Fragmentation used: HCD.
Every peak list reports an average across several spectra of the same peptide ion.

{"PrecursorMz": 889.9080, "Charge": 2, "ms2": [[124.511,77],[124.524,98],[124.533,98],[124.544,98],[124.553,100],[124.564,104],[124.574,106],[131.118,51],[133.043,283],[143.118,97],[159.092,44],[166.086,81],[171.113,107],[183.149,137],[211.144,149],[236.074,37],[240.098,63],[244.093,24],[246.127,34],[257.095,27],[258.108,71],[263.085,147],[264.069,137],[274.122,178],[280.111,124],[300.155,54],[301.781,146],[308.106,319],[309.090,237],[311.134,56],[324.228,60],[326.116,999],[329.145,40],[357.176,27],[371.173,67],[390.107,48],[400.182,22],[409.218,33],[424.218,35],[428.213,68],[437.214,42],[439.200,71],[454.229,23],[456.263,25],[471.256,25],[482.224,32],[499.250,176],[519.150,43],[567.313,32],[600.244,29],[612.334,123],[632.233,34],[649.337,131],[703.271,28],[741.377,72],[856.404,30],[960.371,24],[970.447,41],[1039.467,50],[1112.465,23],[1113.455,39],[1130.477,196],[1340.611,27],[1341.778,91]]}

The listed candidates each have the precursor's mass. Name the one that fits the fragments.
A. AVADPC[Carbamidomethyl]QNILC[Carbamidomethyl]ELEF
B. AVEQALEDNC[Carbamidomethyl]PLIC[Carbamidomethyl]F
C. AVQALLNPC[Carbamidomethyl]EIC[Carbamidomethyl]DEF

B
Matched b and y ions by option: 4 for A, 14 for B and 2 for C.

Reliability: 99%
Labelled peaks: y1 = 166.086, y2 = 326.116, y3 = 439.200, y5 = 649.337, b2 = 171.113, b3 = 300.155, b4 = 428.213, b5 = 499.250, b6 = 612.334, b7 = 741.377, b8 = 856.404, b9 = 970.447, b10 = 1130.477, b12 = 1340.611, y2-H2O = 308.106, b5-NH3 = 482.224, b10-H2O = 1112.465, b10-NH3 = 1113.455, a2 = 143.118, a5 = 471.256, internal-EQA-H2O = 311.134, internal-PLI = 324.228, internal-EQA = 329.145, internal-VEQ = 357.176, internal-C[Carbamidomethyl]PL = 371.173, internal-DNC[Carbamidomethyl] = 390.107, internal-EDNC[Carbamidomethyl] = 519.150, immonium C(cam) = 133.043